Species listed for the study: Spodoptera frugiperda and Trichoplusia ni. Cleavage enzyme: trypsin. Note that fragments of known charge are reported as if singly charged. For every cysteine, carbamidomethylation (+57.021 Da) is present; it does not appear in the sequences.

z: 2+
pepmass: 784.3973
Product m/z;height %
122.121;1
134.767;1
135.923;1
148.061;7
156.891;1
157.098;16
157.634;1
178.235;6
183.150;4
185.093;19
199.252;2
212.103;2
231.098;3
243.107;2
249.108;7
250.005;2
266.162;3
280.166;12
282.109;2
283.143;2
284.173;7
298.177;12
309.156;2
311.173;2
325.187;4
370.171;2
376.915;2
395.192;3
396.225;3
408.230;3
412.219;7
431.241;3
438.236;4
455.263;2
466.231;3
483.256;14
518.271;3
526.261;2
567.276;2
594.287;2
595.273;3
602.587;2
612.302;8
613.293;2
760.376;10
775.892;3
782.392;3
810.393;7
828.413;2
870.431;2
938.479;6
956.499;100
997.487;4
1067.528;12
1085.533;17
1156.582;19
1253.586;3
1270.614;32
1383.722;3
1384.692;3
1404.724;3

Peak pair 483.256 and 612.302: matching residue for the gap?
Spacing 129.046 -> glutamate (E), residue mass 129.043.

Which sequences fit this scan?
SPLNAEPVNQSFHK, probability 99%

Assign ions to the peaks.
ion	m/z
a2	157.098
b2	185.093
y2-H2O	266.162
b3-H2O	280.166
y2	284.173
b3	298.177
PVN internal	311.173
PLN internal	325.187
b4-NH3	395.192
PLNA internal	396.225
b4	412.219
y3	431.241
a5	455.263
b5-NH3	466.231
b5	483.256
y4	518.271
PVNQS internal	526.261
b6-H2O	594.287
b6-NH3	595.273
b6	612.302
y6	760.376
parent-NH3++	775.892
y8-H2O	938.479
y8	956.499
y9-H2O	1067.528
y9	1085.533
y10	1156.582
y11-NH3	1253.586
y11	1270.614
y12	1383.722

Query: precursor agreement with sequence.
m/z calculated: 784.3968. Resulting error: +0.6 ppm.

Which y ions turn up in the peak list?
y2, y3, y4, y6, y8, y9, y10, y11 and y12.

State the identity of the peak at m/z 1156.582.
The signal at m/z 1156.582 corresponds to y10, namely the last 10 residues (AEPVNQSFHK), charge 1+.